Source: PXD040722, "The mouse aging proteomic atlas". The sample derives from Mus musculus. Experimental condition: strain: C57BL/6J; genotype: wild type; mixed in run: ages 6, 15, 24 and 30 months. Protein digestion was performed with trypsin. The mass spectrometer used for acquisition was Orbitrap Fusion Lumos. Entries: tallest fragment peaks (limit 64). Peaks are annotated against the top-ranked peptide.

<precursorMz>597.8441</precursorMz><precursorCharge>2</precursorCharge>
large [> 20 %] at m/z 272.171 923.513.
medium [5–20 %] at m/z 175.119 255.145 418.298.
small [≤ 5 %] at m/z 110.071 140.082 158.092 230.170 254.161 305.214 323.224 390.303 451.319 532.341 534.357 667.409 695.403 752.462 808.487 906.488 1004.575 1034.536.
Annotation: y1 +R at 175.12 | y2 +P at 272.17 | b1 +(tmtpro)-L at 418.30 | b2 +N at 532.34 | b3 +Y at 695.40 | b4 +L at 808.49 | b5 +D at 923.51 | y1-NH3 at 158.09 | y2-H2O at 254.16 | y2-NH3 at 255.15 | b5-NH3 at 906.49 | a1 at 390.30 | a3 at 667.41 | cleaved tag at 305.21
First choice: (tmtpro)-LNYLDPR
Confidence: near certain, 99%
Modified residues: a TMTpro tag on the N-terminus; Elemental formula: C48[13C]7H88N12[15N]2O15; Theoretical neutral mass: 1193.6729 Da; Error: +0.6 ppm; Matched intensity: 92%; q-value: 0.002; Precursor neutral mass: 1193.674 Da